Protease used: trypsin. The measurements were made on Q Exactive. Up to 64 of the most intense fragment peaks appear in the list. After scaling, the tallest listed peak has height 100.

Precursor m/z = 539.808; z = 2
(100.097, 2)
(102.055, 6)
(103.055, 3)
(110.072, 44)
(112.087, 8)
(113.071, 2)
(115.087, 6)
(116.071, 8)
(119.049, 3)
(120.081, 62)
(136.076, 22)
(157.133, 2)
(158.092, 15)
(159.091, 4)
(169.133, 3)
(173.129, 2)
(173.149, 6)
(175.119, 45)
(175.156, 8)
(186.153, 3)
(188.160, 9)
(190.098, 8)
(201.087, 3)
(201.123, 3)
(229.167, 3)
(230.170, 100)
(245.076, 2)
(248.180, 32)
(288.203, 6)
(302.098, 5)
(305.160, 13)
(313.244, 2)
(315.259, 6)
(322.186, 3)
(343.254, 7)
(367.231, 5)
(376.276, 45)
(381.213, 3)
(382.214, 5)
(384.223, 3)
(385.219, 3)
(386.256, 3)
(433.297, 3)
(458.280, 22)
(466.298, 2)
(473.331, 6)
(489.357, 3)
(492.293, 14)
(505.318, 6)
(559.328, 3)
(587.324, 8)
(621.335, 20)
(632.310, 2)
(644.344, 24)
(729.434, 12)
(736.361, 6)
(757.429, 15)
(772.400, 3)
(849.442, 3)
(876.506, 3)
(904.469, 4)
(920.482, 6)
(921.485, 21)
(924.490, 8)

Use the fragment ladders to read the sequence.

The precursor m/z of 539.808 at charge 2+ translates to a neutral mass of 1077.601 Da.

The y series goes from the C-terminus, and its starting value is water plus a proton (19.018):
y1 175.119: +156.101 = R
y2 322.186: +147.067 = F
y4 492.293: +170.107 = a gap that fits A + V, or G + L/I (order open)
y5 621.335: +129.042 = E
y6 736.361: +115.026 = D
Subtract the last y ion from the whole peptide (MH+): 342.25 = L/I with the terminal +229.16

The b-ion series, read from the N-terminus, with a start of 1.007 (one proton):
b1 343.254: +342.247 = L/I with the terminal +229.16
b2 458.280: +115.026 = D
b3 587.324: +129.044 = E
b4 644.344: +57.020 = G
b5 757.429: +113.085 = L/I
Difference between MH+ less water and the last b ion: 303.17 = a gap that fits F + R (order open)

The matching sequence is (tmt)-LDEGLFR, which has a calculated mass of 1077.602 Da. Caveat: nothing in these steps tells L from I.

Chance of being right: 0.99
Matched peaks: cleaved tag (230.170) | imm(F) (120.081) | y1 (175.119) | b4 (644.344) | b2 (458.280) | y5 (621.335) | y1-NH3 (158.092) | b5 (757.429) | y4 (492.293) | y2-NH3 (305.160) | a5 (729.434) | imm(R-NH3) (112.087) | b3 (587.324) | b1 (343.254) | a1 (315.259) | imm(E) (102.055) | y6 (736.361) | internal-DEG (302.098) | y2 (322.186) | a3 (559.328)